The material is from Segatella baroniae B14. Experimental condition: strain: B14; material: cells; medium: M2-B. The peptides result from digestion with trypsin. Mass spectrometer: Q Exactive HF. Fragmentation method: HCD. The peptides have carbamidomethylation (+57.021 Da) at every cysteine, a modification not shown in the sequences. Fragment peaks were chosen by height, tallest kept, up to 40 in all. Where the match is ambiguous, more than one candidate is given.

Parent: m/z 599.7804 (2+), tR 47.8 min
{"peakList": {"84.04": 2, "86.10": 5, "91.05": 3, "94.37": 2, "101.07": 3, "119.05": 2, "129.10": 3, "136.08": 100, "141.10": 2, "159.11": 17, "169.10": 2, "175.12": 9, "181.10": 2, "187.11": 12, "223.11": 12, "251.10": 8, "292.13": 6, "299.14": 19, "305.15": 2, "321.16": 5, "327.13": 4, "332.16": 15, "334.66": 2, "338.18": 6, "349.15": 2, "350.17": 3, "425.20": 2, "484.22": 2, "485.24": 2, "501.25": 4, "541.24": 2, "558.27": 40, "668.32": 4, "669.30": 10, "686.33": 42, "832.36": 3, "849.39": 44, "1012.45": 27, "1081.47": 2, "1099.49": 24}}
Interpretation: VSYYQGYYR
ID confidence: 99%
Alternatives: none found
Modifications: none
Precursor mass error: +0.6 ppm
Share of listed intensity explained: 94%
Bond coverage: 8 of 8
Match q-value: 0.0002
From protein: Outer membrane protein transport protein (Ompp1/fadl/todx) (PBR_1255, D8DTK4)
Taxon: Segatella baroniae
Precursor neutral mass: 1197.546 Da
Order not fixed by the main ion series: none
Explained peaks:
84.04  imm. Q-NH3
101.07  imm. Q
136.08  imm. Y
159.11  a2
169.10  b2-H2O
175.12  y1
187.11  b2
223.11  int SY-CO
251.10  int SY
292.13  int YQ
299.14  int YY-CO
321.16  y2-NH3
327.13  int YY
332.16  b3-H2O
338.18  y2
349.15  int YQG
350.17  b3
425.20  y6++
484.22  y3-NH3
501.25  y3
541.24  y4-NH3
558.27  y4
669.30  y5-NH3
686.33  y5
832.36  y6-NH3
849.39  y6
1012.45  y7
1081.47  y8-H2O
1099.49  y8